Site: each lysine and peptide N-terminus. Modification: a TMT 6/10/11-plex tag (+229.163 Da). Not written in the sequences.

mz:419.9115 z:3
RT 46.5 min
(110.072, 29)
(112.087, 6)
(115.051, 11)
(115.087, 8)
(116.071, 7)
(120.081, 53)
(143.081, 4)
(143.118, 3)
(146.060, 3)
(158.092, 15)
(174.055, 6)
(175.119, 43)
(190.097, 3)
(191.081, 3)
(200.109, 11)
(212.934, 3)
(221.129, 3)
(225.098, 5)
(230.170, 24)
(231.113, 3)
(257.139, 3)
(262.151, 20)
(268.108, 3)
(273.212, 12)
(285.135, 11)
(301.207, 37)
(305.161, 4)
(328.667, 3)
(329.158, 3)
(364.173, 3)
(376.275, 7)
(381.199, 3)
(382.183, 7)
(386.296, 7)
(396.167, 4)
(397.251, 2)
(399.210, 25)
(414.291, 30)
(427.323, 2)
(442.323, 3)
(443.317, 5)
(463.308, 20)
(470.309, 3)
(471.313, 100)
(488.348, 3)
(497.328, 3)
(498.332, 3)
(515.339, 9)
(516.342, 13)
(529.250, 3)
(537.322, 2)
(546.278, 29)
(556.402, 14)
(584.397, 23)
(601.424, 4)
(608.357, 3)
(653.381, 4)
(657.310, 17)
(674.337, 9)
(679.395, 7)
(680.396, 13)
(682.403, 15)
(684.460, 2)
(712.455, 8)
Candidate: ALGLQFHSR
Chance of being right: 99%
Next best: none close
Modifications: only the fixed ones; Chemical formula: C54[13C]4H93N16[15N]O14; Precursor mass error: -5.2 ppm; Protein: Mitochondrial import inner membrane translocase subunit TIM44 (TIMM44, A0A3Q2KZ77); Organism: Equus caballus
Assigned peaks:
| m/z | ion |
|---|---|
| 471.313 | b3 |
| 120.081 | imm F |
| 175.119 | y1 |
| 301.207 | b1 |
| 414.291 | b2 |
| 546.278 | y4 |
| 110.072 | imm H |
| 399.210 | y3 |
| 230.170 | tag ion |
| 584.397 | b4 |
| 262.151 | y2 |
| 657.310 | y5-17 |
| 158.092 | y1-17 |
| 556.402 | a4 |
| 273.212 | a1 |
| 285.135 | internal-FH |
| 200.109 | y3(2+) |
| 674.337 | y5 |
| 712.455 | b5 |
| 386.296 | a2 |
| 382.183 | y3-17 |
| 112.087 | imm R-17 |
| 443.317 | a3 |
| 225.098 | internal-HS |
| 257.139 | internal-FH-28 |
| 329.158 | y5-17(2+) |
| 328.667 | y5-18(2+) |
| 381.199 | y3-18 |
| 529.250 | y4-17 |
| 684.460 | a5 |

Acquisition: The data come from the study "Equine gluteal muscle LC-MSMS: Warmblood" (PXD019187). Organism of origin: Equus caballus. The sample: strain: Warmblood; material: gluteus medius muscle; mixed groups: myofibrillar myopathy and control horses in one TMT10 set; extract: RIPA buffer protein extract, tryptic peptides. The enzyme used for digestion was trypsin. Data acquired on Q Exactive HF.